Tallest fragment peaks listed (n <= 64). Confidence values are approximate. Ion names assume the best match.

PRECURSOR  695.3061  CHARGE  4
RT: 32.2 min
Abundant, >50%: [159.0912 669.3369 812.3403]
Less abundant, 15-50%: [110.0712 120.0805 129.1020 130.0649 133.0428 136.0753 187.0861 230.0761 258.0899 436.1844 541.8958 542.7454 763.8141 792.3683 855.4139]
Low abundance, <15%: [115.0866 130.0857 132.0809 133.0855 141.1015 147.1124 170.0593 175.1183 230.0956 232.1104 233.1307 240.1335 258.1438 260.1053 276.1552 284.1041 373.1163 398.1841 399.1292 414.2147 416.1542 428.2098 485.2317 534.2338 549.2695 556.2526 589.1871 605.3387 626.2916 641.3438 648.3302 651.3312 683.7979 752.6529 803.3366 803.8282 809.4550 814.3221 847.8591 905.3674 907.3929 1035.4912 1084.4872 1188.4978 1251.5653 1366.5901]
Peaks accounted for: 147.11 y1 +K; 276.16 y2 +E; 436.18 y3 +C(cam); 549.27 y4 +I; 792.37 y6 +GW; 907.39 y7 +D; 1035.49 y8 +K; 1251.57 y10 +SE; 626.29 y10++; 1366.59 y11 +D; 683.80 y11++; 763.81 y12++ +C(cam); 812.34 y13++ +P; 541.90 y13+++; 847.86 y14++ +A; 905.37 y15++ +D; 398.18 b3 +M(ox)LH; 556.25 b5 +TG; 669.34 b6 +L; 855.41 b7 +W; 428.21 b7++; 485.23 b8++ +N; 1084.49 b9 +D; 542.75 b9++; 129.10 y1-H2O; 130.09 y1-NH3; 258.14 y2-H2O; 803.34 y13-H2O++; 803.83 y13-NH3++; 605.34 b6-CH4SO; 651.33 b6-H2O; 534.23 b9-NH3++; 233.13 a2; 641.34 a6; 230.08 internal-ND; 230.10 internal-PC(cam)-CO; 258.09 internal-PC(cam); 373.12 internal-PC(cam)D; 414.21 internal-LWN; 416.15 internal-WND; 589.19 internal-PC(cam)DSE; 110.07 imm. H; 133.04 imm. C(cam); 159.09 imm. W
Suggested sequence: M(ox)LHTGLWNDAPC(cam)DSEKDGWIC(cam)EK, probability 99%
Elemental formula: C118H176N32O40S3 | Monoisotopic mass: 2777.1884 Da | Precursor mass error: +2.5 ppm | From protein: C-type lectin domain family 4 member G (CLEC4G, Q6UXB4)

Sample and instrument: The analysed material came from Homo sapiens. Sample details: material: urine; clinical group: healthy; extract: protein fraction (ultrafiltration retentate, digested); fraction: fraction 7-9; method: LC-MS/MS, Q Exactive. Acquired with HCD fragmentation.